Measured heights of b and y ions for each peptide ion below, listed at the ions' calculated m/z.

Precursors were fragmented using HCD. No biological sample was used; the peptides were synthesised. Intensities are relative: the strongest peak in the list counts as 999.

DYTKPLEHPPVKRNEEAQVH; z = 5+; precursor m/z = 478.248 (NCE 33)
156.077 = 999 y1
192.106 = 20 y3^2+
255.145 = 100 y2
279.098 = 50 b2
383.204 = 20 y3
436.234 = 60 y11^3+
454.241 = 50 y4
468.585 = 330 y12^3+
469.254 = 140 b12^3+
492.743 = 20 b8^2+
514.271 = 70 y13^3+
555.786 = 30 y9^2+
557.285 = 50 y14^3+
594.980 = 50 y15^3+
627.331 = 519 y16^3+
645.330 = 30 b16^3+
653.847 = 140 y11^2+
670.029 = 20 y17^3+
702.373 = 320 y12^2+
703.377 = 100 b12^2+
770.903 = 40 y13^2+
835.424 = 30 y14^2+

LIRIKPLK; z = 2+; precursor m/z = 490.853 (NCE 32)
147.113 = 529 y1
227.175 = 50 b2
260.197 = 100 y2
312.731 = 40 b5^2+
357.250 = 390 y3
361.258 = 400 b6^2+
383.277 = 180 b3
417.800 = 320 b7^2+
434.311 = 40 y7^2+
496.361 = 80 b4
598.429 = 40 y5
624.456 = 999 b5
721.508 = 110 b6
754.530 = 60 y6
834.592 = 919 b7

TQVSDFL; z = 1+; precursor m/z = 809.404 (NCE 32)
230.114 = 999 b2
279.170 = 90 y2
329.182 = 180 b3
394.197 = 20 y3
416.214 = 40 b4
531.241 = 50 b5
580.298 = 20 y5
678.309 = 30 b6

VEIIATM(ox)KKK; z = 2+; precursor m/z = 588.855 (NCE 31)
147.113 = 90 y1
229.118 = 999 b2
275.208 = 40 y2
342.202 = 450 b3
361.715 = 20 y6^2+
403.303 = 40 y3
418.257 = 100 y7^2+
455.286 = 50 b4
474.799 = 460 y8^2+
515.802 = 20 b9^2+
526.324 = 20 b5
539.320 = 200 y9^2+
550.338 = 40 y4
651.386 = 170 y5
722.423 = 589 y6
835.507 = 490 y7
948.591 = 350 y8
1030.597 = 40 b9
1077.634 = 50 y9

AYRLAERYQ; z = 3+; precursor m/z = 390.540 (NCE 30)
147.076 = 60 y1
196.108 = 30 b3^2+
310.140 = 40 y2
391.209 = 120 b3
430.741 = 150 b7^2+
466.241 = 70 y3
468.257 = 410 y7^2+
504.293 = 60 b4
512.272 = 30 b8^2+
549.788 = 999 y8^2+
575.330 = 30 b5
595.283 = 270 y4
666.321 = 110 y5
779.405 = 70 y6

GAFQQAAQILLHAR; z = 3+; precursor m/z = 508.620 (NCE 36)
129.066 = 160 b2
175.119 = 210 y1
192.111 = 40 y3^2+
246.156 = 220 y2
248.653 = 50 y4^2+
276.134 = 440 b3
305.195 = 60 y5^2+
361.737 = 40 y6^2+
383.215 = 529 y3
404.193 = 90 b4
425.767 = 50 y7^2+
461.285 = 90 y8^2+
496.299 = 799 y4
496.804 = 100 y9^2+
532.251 = 20 b5
560.833 = 30 y10^2+
603.289 = 20 b6
609.383 = 999 y5
674.326 = 30 b7
722.467 = 629 y6
802.384 = 10 b8
850.526 = 350 y7
921.563 = 390 y8
992.600 = 300 y9
1120.659 = 80 y10

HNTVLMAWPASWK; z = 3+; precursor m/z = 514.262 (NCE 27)
147.113 = 30 y1
252.109 = 30 b2
294.661 = 320 y5^2+
333.192 = 30 y2
348.679 = 20 b6^2+
353.157 = 30 b3
384.197 = 40 b7^2+
387.700 = 60 y6^2+
420.224 = 60 y3
452.225 = 100 b4
477.237 = 20 b8^2+
491.261 = 60 y4
565.309 = 360 b5
588.314 = 999 y5
696.350 = 250 b6
767.387 = 549 b7
774.393 = 190 y6
845.430 = 160 y7
953.466 = 60 b8
976.471 = 50 y8

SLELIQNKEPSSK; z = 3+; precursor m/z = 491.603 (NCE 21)
201.123 = 170 b2
330.166 = 30 b3
418.230 = 30 y4
443.250 = 10 b4
459.238 = 20 y8^2+
515.780 = 80 y9^2+
572.322 = 170 y10^2+
636.843 = 999 y11^2+
693.385 = 20 y12^2+

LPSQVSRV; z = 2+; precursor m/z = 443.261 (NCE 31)
118.086 = 20 y1
211.144 = 70 b2
274.187 = 10 y2
294.677 = 10 y5^2+
298.176 = 10 b3
338.193 = 10 y6^2+
361.219 = 140 y3
386.719 = 709 y7^2+
460.288 = 220 y4
588.346 = 290 y5
675.378 = 999 y6
772.431 = 350 y7

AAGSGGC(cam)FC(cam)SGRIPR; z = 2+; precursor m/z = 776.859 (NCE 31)
143.081 = 210 b2
175.119 = 400 y1
200.103 = 190 b3
272.172 = 999 y2
287.135 = 100 b4
385.256 = 330 y3
584.735 = 90 b12^2+
598.378 = 70 y5
605.284 = 90 y10^2+
633.795 = 190 y11^2+
677.311 = 180 y12^2+
685.410 = 80 y6
705.822 = 310 y13^2+
741.340 = 220 y14^2+
845.441 = 110 y7
1168.462 = 270 b12
1281.546 = 270 b13